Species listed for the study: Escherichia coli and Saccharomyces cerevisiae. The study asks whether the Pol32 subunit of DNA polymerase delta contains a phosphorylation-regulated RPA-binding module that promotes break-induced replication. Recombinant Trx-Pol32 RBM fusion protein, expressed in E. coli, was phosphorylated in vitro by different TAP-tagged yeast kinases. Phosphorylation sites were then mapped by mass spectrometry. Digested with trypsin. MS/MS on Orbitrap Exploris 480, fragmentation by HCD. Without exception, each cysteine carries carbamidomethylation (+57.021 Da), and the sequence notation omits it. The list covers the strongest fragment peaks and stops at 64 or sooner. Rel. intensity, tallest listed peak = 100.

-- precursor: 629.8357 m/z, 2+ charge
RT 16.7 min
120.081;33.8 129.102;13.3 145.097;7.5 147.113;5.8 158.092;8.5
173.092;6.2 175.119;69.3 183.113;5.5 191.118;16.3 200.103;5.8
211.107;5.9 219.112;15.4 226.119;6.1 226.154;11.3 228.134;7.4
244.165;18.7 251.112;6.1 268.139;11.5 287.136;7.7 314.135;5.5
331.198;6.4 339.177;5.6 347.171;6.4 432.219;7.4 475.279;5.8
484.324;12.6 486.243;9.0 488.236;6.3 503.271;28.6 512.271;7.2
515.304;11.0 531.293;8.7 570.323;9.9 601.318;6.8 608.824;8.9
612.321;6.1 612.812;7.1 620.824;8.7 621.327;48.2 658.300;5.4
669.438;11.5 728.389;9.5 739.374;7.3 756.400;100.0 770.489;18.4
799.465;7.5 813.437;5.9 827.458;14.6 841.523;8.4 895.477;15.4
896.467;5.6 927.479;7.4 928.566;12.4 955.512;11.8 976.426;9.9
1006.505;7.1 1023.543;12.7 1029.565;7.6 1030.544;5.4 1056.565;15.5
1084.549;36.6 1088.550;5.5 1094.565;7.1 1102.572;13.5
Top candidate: FAQRPQVQER (99%)
Elemental formula: C54H87N19O16; Monoisotopic mass: 1257.6578 Da; Precursor mass error: -0.8 ppm; Bonds covered: 7 of 9; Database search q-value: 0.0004; Source protein: GTP cyclohydrolase 1 (folE, P0A6T7); Organism: Escherichia coli; Neutral mass: 1257.657 Da; Termini: one end was not made by the enzyme
Assigned peaks: y(1) = 175.119; y(3) = 432.219; y(4) = 531.293; y(6) = 756.400; b(2) = 219.112; b(3) = 347.171; b(4) = 503.271; b(6) = 728.389; b(7) = 827.458; b(8) = 955.512; b(9) = 1084.549; y(1)-NH3 = 158.092; y(2)-NH3 = 287.136; y(6)-NH3 = 739.374; y(7)-NH3 = 895.477; y(8)-NH3 = 1023.543; y(8)-NH3^2 = 512.271; y(9)-NH3 = 1094.565; b(4)-NH3 = 486.243; a(2) = 191.118; a(4) = 475.279; a(9) = 1056.565; precursor-H2O^2 = 620.824; precursor-NH3^2 = 621.327; int AQ = 200.103; int PQ = 226.119; int QV = 228.134; imm F = 120.081